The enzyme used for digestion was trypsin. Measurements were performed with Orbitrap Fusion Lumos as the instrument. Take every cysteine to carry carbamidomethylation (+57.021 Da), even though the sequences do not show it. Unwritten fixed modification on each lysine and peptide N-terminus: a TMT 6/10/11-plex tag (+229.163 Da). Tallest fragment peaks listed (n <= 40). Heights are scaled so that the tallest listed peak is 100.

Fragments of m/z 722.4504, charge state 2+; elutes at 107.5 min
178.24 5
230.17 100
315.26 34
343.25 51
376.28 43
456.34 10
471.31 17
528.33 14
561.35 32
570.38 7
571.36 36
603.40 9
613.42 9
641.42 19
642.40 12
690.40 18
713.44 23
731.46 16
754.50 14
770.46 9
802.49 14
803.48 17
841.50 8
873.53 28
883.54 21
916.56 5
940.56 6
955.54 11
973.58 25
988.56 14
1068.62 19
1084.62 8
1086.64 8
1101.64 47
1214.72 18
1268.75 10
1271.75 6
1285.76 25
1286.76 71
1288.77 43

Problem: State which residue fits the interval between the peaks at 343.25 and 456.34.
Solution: Here the gap is 113.09, a match for leucine or isoleucine (L/I) with its residue mass of 113.08.

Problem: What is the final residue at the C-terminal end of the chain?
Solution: Lysine (K)

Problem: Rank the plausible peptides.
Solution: LLDAAGANLK - 99%

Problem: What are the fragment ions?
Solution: 230.17 tag ion, 315.26 a1+, 343.25 b1+, 376.28 y1+, 456.34 b2+, 571.36 b3+, 603.40 y3+, 642.40 b4+, 713.44 b5+, 731.46 y5+, 770.46 b6+, 802.49 y6+, 841.50 b7+, 873.53 y7+, 955.54 b8+, 988.56 y8+, 1068.62 b9+, 1084.62 y9-NH3+, 1101.64 y9+

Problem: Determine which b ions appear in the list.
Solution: b1, b2, b3, b4, b5, b6, b7, b8 and b9.

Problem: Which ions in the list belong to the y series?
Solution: y1, y3, y5, y6, y7, y8 and y9.